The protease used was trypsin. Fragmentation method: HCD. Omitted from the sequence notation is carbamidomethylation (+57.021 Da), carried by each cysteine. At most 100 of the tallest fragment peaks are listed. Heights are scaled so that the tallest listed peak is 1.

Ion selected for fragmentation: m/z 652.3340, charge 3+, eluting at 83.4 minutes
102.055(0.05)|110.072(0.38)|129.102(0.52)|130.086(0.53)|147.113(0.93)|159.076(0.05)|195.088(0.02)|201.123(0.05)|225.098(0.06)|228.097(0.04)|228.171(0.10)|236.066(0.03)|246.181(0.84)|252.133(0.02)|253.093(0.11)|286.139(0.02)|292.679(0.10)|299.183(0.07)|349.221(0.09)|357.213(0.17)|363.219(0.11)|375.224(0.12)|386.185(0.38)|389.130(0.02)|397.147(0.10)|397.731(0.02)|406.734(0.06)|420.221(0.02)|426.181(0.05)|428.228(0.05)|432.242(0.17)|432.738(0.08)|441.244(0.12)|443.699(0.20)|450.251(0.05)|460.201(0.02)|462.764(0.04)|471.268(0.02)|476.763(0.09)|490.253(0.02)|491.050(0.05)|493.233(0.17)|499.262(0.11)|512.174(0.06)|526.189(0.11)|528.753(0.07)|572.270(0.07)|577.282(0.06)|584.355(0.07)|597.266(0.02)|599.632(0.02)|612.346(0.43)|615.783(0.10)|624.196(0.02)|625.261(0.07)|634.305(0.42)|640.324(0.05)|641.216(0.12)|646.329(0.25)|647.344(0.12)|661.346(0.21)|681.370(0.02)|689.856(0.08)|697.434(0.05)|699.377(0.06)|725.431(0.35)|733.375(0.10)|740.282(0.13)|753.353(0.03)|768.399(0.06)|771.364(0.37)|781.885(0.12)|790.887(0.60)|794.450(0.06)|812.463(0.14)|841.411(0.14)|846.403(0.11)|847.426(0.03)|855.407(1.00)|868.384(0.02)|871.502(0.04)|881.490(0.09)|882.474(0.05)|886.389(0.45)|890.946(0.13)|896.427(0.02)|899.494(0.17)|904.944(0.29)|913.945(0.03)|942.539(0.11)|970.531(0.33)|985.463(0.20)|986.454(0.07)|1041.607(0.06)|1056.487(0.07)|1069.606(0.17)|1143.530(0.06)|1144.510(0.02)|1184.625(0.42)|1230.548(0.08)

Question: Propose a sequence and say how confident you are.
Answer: AAREALLSSAVDHGSDEVK [high]

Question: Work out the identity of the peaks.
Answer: 102.055 immonium E, 110.072 immonium H, 129.102 y1-H2O, 130.086 y1-NH3, 147.113 y1, 159.076 internal-SA, 195.088 internal-HG, 201.123 internal-LS, 225.098 internal-DH-CO, 228.171 y2-H2O, 246.181 y2, 253.093 internal-DH, 286.139 internal-AVD, 299.183 b3, 357.213 y3-H2O, 363.219 b7 2+, 375.224 y3, 386.185 y7 2+, 389.130 internal-GSDE, 397.147 internal-DHGS, 397.731 b8-H2O 2+, 406.734 b8 2+, 428.228 b4, 441.244 b9-H2O 2+, 443.699 y8 2+, 450.251 b9 2+, 471.268 a5, 476.763 b10-H2O 2+, 490.253 y4, 493.233 y9 2+, 499.262 b5, 528.753 y10 2+, 572.270 y11 2+, 577.282 y5, 584.355 a6, 612.346 b6, 615.783 y12 2+, 634.305 y6, 646.329 parent-H2O 3+, 661.346 b13 2+, 689.856 b14 2+, 697.434 a7, 725.431 b7, 733.375 b15 2+, 753.353 y7-H2O, 771.364 y7, 781.885 b16-H2O 2+, 790.887 b16 2+, 794.450 b8-H2O, 812.463 b8, 846.403 b17-H2O 2+, 855.407 b17 2+, 868.384 y8-H2O, 871.502 a9, 881.490 b9-H2O, 882.474 b9-NH3, 886.389 y8, 896.427 b18-NH3 2+, 899.494 b9, 904.944 b18 2+, 942.539 a10, 970.531 b10, 985.463 y9, 1041.607 a11, 1056.487 y10, 1069.606 b11, 1143.530 y11, 1184.625 b12, 1230.548 y12

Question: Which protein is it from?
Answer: T-complex protein 1 subunit beta (CCT2, P78371), residues 136 to 154.

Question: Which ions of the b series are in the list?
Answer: b3, b4, b5, b6, b7, b8, b9, b10, b11, b12, b13, b14, b15, b16, b17 and b18.

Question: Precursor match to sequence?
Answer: By calculation the m/z is 652.3325, which means an error of +2.3 ppm.

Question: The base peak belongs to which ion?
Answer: The ion observed at m/z 855.407 is b17 2+. It represents the first 17 residues (AAREALLSSAVDHGSDE), charge 2+.